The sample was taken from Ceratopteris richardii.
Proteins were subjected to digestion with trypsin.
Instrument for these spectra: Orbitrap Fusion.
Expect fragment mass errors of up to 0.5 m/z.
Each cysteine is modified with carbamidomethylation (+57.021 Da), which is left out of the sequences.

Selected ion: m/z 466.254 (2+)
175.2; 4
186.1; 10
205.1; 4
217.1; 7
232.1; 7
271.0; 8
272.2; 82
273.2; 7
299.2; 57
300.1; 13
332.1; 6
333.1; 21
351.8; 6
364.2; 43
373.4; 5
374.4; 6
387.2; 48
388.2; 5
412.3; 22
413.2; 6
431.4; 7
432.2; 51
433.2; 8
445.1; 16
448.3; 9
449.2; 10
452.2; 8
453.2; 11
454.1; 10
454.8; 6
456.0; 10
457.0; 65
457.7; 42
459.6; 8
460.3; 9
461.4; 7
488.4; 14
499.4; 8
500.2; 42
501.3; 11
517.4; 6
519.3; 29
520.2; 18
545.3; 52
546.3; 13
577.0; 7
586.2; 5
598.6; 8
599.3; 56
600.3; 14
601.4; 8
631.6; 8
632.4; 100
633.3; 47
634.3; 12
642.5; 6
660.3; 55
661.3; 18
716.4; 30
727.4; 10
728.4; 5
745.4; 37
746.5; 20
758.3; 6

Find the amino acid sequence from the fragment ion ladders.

Precursor at m/z 466.254 and 2+, hence neutral mass 930.493 Da.

With water plus a proton (19.018) as the starting point, the y ladder from the C-terminus reads:
y1 175.2: +156.2 = R
y2 272.2: +97.0 = P
y3 387.2: +115.0 = D
y4 500.2: +113.0 = L/I
y5 599.3: +99.1 = V
y6 727.4: +128.1 = K/Q
Interval from the last y ion to the full peptide (MH+): 204.1 = a gap, perhaps F + G, or G + M(+15.99)

From the N-terminus, the b series, with one proton (1.007) as its origin:
b2 205.1: +204.1 = a gap, perhaps F + G, or G + M(+15.99)
b3 333.1: +128.0 = K/Q
b4 432.2: +99.1 = V
b5 545.3: +113.1 = L/I
b6 660.3: +115.0 = D
Subtract the last b ion from the whole peptide (MH+, less water): 253.2 = a gap, perhaps P + R

Putting the steps together: <gap 204.1>(K/Q)VLDPR. This is not a full sequence. L is written for L/I.

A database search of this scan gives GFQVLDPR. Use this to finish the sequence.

204.1 Da is GF, whose residues add up to 204.090.
Its calculated mass is 930.492 Da, and the precursor gives 930.493.

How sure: very high
Interpreted peaks: 175.2 -> y1+ | 205.1 -> b2+ | 272.2 -> y2+ | 333.1 -> b3+ | 364.2 -> y6++ | 387.2 -> y3+ | 388.2 -> y3+ 13C | 432.2 -> b4+ | 433.2 -> b4+ 13C | 457.0 -> parent-H2O++ | 500.2 -> y4+ | 501.3 -> y4+ 13C | 545.3 -> b5+ | 546.3 -> b5+ 13C | 599.3 -> y5+ | 600.3 -> y5+ 13C | 660.3 -> b6+ | 661.3 -> b6+ 13C | 727.4 -> y6+ | 728.4 -> y6+ 13C